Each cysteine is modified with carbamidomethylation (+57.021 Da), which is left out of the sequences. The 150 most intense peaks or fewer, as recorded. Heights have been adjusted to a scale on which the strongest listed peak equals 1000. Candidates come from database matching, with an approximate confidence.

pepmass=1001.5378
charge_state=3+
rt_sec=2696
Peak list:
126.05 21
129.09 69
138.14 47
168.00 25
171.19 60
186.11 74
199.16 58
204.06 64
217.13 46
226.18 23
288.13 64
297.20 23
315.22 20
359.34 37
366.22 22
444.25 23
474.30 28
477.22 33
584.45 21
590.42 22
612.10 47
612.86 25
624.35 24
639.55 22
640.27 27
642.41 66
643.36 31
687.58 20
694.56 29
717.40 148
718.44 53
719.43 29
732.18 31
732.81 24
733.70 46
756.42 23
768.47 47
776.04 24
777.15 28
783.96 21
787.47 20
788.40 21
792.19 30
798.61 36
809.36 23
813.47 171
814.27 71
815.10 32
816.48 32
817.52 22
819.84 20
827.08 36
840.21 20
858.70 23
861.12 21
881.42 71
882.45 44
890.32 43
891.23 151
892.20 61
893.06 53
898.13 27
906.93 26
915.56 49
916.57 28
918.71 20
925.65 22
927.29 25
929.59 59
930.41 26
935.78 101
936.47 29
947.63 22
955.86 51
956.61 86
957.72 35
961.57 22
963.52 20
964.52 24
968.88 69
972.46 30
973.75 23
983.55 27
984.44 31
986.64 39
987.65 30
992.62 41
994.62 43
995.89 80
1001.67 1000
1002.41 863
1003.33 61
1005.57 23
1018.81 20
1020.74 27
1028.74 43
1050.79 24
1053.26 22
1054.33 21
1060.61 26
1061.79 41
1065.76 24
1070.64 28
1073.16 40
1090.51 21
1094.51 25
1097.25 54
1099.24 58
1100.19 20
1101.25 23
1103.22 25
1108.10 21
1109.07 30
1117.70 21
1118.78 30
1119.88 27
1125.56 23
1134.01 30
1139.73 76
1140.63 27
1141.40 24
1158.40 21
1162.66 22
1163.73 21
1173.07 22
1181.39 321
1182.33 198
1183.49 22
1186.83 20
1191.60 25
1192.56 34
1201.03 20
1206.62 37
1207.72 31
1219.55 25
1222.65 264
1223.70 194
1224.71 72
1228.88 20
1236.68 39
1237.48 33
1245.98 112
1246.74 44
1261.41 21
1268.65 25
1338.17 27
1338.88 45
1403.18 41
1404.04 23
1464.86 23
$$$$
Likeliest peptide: VVQ[Deamidated]GKEPAHLMSLFGGKPMIIYKGGTSR (0.95)
Modified residues: deamidation on Q3
Molecular formula: C135H220N36O37S2
Monoisotopic mass: 3001.5882 Da
Share of listed intensity explained: 26%
Cleavages seen: 17 of 27
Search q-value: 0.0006
Protein match: Gelsolin (GSN, P06396)
Location: 526-553
Neutral mass: 3001.592 Da
Order not fixed by the main ion series: G4-K5, P7-A8, S12-F14, Y22-K23, G24-R28
Peaks accounted for:
171.19  a2+
199.16  b2+
474.30  b9++
477.22  y5+
624.35  b6-H2O+
642.41  b6+
643.36  b6+ isotope
732.81  y14++
768.47  y7+
798.61  b15++
827.08  b16++
881.42  y8+
882.45  y8+ isotope
891.23  b17++
906.93  y17++
935.78  y26+++
947.63  b9+
972.46  y18++
994.62  y9+
1028.74  y19++
1060.61  b10+
1061.79  b20++
1097.25  y20++
1125.56  y10+
1181.39  y22++
1191.60  b11+
1222.65  y11+
1223.70  y11+ isotope
1245.98  y23++
1338.17  y25++
1403.18  y26++
1464.86  y14+

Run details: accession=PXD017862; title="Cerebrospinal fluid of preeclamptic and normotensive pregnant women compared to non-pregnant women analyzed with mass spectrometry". Organism(s): Homo sapiens. Recorded for this sample: material: cerebrospinal fluid. For digestion, trypsin was used. Acquisition: HCD on Orbitrap Fusion Lumos. Fragment masses are of low resolution, good to about 0.5 m/z.